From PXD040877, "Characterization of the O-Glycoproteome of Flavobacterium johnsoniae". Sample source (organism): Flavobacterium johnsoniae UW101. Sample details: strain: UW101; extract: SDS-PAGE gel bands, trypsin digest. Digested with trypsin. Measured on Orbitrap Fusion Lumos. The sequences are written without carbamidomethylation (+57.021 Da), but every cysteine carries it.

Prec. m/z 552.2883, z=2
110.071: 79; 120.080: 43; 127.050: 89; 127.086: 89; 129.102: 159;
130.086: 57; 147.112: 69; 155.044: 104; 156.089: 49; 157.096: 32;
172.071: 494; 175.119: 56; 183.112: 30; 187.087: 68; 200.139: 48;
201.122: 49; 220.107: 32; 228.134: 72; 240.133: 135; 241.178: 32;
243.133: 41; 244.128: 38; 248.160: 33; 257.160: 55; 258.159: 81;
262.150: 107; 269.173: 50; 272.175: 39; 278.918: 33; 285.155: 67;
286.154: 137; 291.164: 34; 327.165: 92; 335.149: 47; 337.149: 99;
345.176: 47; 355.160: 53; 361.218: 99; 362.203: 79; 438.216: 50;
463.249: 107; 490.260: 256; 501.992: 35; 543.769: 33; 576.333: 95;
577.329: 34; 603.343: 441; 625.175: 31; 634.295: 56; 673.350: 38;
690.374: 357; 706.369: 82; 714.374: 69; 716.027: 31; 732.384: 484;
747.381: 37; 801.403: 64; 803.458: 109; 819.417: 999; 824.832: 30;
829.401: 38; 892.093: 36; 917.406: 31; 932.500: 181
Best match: GNLSEIEVSR
Confidence in the match: 99%
Modifications: none | Formula: C45H78N14O18 | Calculated monoisotopic mass: 1102.5619 Da | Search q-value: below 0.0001 | Organism: Flavobacterium johnsoniae | Neutral mass: 1102.562 Da
Peak identities: 175.119 = y(1), 262.150 = y(2), 361.218 = y(3), 490.260 = y(4), 603.343 = y(5), 732.384 = y(6), 819.417 = y(7), 932.500 = y(8), 172.071 = b(2), 285.155 = b(3), 714.374 = y(6)-H2O, 801.403 = y(7)-H2O, 155.044 = b(2)-NH3, 355.160 = b(4)-NH3, 257.160 = a(3), 543.769 = prec-NH3(2+), 183.112 = internal-LS-H2O, 200.139 = internal-NL-CO, 201.122 = internal-LS, 228.134 = internal-NL, 243.133 = internal-EI